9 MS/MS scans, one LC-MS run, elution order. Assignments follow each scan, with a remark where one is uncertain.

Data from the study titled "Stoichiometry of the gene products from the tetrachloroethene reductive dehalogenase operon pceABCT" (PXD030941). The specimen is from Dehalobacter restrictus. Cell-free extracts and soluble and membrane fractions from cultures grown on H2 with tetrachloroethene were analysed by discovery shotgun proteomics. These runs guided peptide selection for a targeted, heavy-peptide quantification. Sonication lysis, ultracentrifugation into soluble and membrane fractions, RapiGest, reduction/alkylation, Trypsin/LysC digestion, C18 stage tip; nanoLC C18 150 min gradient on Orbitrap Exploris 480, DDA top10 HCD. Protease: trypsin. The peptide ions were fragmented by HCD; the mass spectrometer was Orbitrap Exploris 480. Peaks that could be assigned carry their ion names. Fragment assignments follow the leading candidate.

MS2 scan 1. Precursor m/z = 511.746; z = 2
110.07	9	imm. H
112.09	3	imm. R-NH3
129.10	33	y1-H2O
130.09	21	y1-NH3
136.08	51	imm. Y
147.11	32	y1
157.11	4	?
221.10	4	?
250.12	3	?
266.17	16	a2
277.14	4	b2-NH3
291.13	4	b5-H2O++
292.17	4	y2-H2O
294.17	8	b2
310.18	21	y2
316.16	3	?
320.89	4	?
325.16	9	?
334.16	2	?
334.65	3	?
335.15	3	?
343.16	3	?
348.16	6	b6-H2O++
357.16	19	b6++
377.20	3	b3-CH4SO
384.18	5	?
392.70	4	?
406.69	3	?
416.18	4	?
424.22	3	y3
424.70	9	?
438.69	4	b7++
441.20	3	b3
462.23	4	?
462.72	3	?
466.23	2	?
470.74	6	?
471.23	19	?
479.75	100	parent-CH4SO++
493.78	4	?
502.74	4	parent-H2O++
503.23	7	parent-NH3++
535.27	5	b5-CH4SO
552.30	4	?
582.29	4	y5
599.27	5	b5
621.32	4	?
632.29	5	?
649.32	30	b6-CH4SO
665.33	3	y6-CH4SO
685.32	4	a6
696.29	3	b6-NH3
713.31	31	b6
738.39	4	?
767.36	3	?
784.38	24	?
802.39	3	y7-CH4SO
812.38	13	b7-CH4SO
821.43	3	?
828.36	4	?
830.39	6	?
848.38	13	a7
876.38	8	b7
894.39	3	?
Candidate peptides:
- RHM[+15.9949]GTNYK (prob. 0.99)
PTMs: oxidation on M3
Molecular formula: C42H67N15O13S
Share of listed intensity explained: 75%
Bonds covered: 5 of 7
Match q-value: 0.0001
Protein match: Chaperone protein DnaK (dnaK, A0A857DFR9)
Position in protein: 71-78
Taxon: Dehalobacter restrictus

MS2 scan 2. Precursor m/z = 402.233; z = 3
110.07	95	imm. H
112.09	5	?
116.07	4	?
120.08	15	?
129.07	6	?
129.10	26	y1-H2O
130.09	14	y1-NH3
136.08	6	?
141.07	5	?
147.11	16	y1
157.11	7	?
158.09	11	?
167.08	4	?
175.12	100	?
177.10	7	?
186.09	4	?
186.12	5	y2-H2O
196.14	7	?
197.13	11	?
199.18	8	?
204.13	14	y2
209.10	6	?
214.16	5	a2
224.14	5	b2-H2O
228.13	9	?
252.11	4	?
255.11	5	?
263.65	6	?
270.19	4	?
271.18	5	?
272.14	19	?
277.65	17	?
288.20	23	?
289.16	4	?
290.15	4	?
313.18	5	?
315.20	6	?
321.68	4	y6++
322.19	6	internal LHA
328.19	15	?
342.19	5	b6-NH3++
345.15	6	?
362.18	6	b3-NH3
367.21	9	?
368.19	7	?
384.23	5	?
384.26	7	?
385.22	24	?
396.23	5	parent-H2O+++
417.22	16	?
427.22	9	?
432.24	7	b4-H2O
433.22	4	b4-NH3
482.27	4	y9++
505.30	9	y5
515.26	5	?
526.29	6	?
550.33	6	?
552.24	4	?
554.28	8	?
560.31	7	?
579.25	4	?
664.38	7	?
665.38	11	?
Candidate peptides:
- QLHALHSTIGK (prob. 0.98)
PTMs: none
Molecular formula: C53H89N17O15
Share of listed intensity explained: 33%
Bonds covered: 5 of 10
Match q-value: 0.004
Protein match: tRNA threonylcarbamoyladenosine dehydratase (GQ588_12600, A0A857DKE9)
Position in protein: 65-75
Taxon: Dehalobacter restrictus

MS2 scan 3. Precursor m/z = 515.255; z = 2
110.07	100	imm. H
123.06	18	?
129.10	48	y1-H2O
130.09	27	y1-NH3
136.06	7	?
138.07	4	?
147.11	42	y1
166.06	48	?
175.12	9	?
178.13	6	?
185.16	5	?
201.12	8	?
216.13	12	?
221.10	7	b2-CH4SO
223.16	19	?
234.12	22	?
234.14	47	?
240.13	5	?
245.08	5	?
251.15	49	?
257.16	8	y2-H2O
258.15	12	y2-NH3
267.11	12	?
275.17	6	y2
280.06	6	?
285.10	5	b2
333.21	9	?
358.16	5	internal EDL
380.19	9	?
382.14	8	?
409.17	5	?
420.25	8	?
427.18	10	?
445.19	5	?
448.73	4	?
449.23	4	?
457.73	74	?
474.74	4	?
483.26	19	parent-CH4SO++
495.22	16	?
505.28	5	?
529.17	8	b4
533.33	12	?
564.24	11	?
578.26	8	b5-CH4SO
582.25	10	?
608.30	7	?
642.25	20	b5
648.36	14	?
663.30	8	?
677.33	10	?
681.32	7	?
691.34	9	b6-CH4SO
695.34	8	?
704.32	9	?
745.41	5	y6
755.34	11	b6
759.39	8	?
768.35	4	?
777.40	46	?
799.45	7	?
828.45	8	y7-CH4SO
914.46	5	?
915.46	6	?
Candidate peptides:
- HM[+15.9949]EDLLQK (prob. 0.99)
PTMs: oxidation on M2
Molecular formula: C43H72N12O15S
Share of listed intensity explained: 36%
Bonds covered: 5 of 7
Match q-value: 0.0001
Protein match: Aspartyl beta-hydroxylase (GQ588_10095, A0A857DKI9)
Position in protein: 66-73
Taxon: Dehalobacter restrictus
Another precursor seems to contribute: IHEDLSVSK (2+, m/z 514.27): y2 234.14, b2 251.15, y3 333.21, b3 380.19, y4 420.25, b4 495.22, y5 533.33, b5 608.30, y6 648.36, b6 695.34, y7 777.40, y8 914.46

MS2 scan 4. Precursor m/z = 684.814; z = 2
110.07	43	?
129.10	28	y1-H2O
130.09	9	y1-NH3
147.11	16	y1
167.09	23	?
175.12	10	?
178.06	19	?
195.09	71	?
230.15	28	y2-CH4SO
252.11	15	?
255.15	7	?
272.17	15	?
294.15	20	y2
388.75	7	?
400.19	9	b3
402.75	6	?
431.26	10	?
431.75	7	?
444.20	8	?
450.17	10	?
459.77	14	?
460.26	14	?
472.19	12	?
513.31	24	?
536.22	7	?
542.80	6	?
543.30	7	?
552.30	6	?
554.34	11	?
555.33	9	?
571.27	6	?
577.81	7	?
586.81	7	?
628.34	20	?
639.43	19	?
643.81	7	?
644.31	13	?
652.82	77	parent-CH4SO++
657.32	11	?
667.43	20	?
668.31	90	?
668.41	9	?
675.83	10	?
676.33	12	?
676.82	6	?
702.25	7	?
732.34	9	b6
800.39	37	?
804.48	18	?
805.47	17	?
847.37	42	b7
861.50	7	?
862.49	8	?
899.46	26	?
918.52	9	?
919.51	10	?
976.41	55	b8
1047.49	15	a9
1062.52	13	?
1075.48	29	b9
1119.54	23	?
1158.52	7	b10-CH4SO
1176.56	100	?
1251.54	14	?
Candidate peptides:
- RQDNFADEVM[+15.9949]K (prob. 0.99)
PTMs: oxidation on M10
Molecular formula: C56H89N17O21S
Share of listed intensity explained: 28%
Bonds covered: 6 of 10
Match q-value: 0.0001
Protein match: Elongation factor Ts (tsf, A0A857DHD2)
Position in protein: 203-213
Taxon: Dehalobacter restrictus

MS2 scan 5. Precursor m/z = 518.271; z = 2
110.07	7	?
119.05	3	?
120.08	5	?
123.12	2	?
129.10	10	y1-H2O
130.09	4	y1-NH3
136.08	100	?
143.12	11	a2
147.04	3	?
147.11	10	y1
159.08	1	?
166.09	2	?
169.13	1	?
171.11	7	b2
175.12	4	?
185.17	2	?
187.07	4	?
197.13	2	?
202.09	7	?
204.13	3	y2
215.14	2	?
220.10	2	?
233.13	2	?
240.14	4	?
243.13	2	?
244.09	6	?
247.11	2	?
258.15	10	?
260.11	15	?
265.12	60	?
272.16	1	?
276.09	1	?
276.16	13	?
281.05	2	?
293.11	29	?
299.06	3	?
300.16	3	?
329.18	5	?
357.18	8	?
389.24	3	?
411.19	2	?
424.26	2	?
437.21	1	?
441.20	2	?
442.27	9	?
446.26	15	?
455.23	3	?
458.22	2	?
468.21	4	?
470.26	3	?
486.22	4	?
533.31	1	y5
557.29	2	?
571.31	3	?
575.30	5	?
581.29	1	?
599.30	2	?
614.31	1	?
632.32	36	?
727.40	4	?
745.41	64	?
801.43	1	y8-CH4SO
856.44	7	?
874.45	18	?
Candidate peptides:
- GLANM[+15.9949]VMVGK (prob. 0.60)
- AELFVEAEK (prob. 0.10)
The fragments do not clearly separate these candidates.
Another precursor seems to contribute: YELGEGIEK (2+, m/z 519.26): y2 276.16, b2 293.11, y3 389.24, y4 446.26, y5 575.30, y6 632.32, y7 745.41, y8 874.45

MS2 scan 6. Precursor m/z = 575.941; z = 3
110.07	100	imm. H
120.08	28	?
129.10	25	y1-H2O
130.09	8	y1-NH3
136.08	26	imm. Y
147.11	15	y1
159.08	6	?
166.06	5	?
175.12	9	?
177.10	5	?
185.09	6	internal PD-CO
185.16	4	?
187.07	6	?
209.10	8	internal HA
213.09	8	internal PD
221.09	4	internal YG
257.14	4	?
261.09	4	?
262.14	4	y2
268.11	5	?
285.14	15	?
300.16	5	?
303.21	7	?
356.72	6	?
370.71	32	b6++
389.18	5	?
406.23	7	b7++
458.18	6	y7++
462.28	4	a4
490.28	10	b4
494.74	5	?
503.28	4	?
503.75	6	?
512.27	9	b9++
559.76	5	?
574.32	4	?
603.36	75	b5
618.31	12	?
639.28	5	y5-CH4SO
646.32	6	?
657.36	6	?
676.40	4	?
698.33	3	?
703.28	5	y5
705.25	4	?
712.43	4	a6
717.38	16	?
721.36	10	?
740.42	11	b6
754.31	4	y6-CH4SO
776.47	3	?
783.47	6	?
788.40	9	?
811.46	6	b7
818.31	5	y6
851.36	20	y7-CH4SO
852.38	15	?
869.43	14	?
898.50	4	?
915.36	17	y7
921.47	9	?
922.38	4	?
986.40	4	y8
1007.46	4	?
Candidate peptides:
- RYGLLHAPDMYM[+15.9949]DK (prob. 0.55)
- RYGLLHAPDM[+15.9949]YMDK (prob. 0.45)
The doubt is over which residue is modified.
Protein match: Fructose-1,6-bisphosphatase (glpX, A0A857DK55)
Position in protein: 109-122
Taxon: Dehalobacter restrictus

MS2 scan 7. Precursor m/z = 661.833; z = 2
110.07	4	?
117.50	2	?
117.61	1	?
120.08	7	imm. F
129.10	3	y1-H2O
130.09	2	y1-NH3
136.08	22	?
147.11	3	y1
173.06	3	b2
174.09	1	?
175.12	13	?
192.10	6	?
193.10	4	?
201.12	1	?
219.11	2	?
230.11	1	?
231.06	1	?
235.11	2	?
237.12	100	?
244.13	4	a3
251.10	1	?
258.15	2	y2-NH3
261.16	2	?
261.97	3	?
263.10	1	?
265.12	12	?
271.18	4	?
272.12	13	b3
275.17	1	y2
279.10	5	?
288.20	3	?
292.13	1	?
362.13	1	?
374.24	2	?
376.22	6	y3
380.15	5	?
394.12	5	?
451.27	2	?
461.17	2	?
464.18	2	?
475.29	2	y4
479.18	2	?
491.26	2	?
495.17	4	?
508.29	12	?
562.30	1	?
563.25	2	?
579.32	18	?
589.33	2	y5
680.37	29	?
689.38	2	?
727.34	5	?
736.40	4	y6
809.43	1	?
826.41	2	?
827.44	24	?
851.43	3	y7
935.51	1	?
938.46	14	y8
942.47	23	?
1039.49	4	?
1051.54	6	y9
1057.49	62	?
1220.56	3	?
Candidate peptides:
- DGVISDFNVTQK (prob. 0.90)
PTMs: none
Molecular formula: C57H91N15O21
Share of listed intensity explained: 15%
Bonds covered: 10 of 11
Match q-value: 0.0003
Protein match: Cell shape-determining protein MreB (mreB, A0A857DM47)
Position in protein: 68-79
Taxon: Dehalobacter restrictus

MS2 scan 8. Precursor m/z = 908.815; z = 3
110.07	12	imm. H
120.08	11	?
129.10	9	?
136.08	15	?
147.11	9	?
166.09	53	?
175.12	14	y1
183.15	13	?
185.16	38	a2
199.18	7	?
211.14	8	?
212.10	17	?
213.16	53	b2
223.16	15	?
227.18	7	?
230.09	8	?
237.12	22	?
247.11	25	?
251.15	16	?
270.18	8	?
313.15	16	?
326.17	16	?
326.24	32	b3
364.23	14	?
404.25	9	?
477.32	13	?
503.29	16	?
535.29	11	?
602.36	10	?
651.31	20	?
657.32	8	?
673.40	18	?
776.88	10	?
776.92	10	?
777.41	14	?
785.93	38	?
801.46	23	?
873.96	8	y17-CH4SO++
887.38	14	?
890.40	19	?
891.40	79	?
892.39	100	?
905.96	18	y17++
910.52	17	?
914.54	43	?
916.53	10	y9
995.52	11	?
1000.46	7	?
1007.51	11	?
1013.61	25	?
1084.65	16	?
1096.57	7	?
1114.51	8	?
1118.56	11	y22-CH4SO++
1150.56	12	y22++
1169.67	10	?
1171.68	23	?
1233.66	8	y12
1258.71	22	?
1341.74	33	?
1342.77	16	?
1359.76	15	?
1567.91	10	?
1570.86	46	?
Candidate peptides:
- VILVGTETTPDDIHGM[+15.9949]LAAQGILTSR (prob. 0.90)
PTMs: oxidation on M16
Molecular formula: C117H198N32O40S
Share of listed intensity explained: 18%
Bonds covered: 7 of 25
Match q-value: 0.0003
Protein match: Pyruvate, phosphate dikinase (GQ588_03370, A0A857DGC1)
Position in protein: 423-448
Taxon: Dehalobacter restrictus

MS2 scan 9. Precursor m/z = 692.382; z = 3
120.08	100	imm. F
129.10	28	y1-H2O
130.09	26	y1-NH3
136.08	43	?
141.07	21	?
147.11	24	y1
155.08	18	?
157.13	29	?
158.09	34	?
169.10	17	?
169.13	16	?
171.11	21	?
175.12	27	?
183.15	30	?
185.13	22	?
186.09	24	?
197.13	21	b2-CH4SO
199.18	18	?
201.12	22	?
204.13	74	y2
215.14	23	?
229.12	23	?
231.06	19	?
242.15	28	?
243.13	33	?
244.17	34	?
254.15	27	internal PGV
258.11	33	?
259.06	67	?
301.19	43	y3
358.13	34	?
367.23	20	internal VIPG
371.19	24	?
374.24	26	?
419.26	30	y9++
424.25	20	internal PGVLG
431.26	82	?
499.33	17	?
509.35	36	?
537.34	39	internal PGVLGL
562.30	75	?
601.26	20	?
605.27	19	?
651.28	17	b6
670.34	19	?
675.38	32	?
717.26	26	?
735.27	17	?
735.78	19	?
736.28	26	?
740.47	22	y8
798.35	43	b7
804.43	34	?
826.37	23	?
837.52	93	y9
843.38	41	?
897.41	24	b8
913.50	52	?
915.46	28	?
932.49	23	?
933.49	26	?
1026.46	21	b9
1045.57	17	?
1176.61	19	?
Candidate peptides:
- IM[+15.9949]DFGAFVEVIPGVLGLPGK (prob. 0.90)
PTMs: oxidation on M2
Molecular formula: C98H155N21O26S
Share of listed intensity explained: 33%
Bonds covered: 9 of 19
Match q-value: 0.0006
Protein match: Polyribonucleotide nucleotidyltransferase (pnp, A0A857DHG3)
Position in protein: 637-656
Taxon: Dehalobacter restrictus